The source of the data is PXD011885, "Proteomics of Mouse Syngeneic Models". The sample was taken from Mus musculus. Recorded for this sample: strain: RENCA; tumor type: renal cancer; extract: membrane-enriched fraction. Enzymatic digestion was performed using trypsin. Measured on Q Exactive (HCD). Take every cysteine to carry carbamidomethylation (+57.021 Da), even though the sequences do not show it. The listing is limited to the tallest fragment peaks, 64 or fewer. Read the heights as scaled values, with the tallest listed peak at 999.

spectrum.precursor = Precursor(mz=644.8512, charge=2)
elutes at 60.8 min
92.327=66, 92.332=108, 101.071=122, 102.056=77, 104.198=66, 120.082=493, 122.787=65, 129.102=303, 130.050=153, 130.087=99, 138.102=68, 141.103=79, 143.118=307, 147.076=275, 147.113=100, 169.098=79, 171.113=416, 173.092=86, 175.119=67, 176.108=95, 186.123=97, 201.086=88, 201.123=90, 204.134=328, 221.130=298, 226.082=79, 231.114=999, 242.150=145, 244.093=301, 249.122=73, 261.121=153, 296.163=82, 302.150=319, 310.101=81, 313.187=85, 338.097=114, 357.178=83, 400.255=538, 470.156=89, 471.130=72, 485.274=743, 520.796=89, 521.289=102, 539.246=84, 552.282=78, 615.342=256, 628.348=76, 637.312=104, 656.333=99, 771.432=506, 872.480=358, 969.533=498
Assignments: 101.071 -> Q immonium; 120.082 -> F immonium; 129.102 -> y1-H2O; 130.087 -> y1-NH3; 141.103 -> int. AP-CO; 147.113 -> y1; 169.098 -> int. AP; 173.092 -> int. TA; 186.123 -> y2-H2O; 204.134 -> y2; 221.130 -> a2; 231.114 -> b2-H2O; 249.122 -> b2; 302.150 -> b3-H2O; 400.255 -> y4; 485.274 -> y10(2+); 520.796 -> y11(2+); 615.342 -> y6; 656.333 -> b7-H2O; 771.432 -> y8; 872.480 -> y9; 969.533 -> y10
Hits:
  FTAPTGVSQPVGK: 0.99
Chemical formula: C58H93N15O18
Calculated monoisotopic mass: 1287.6823 Da
Share of listed intensity explained: 64%
Backbone bonds with an ion: 8 of 12
Source protein: Transmembrane protein 237 (Tmem237, Q3V0J1)
Organism: Mus musculus
Precursor neutral mass: 1287.688 Da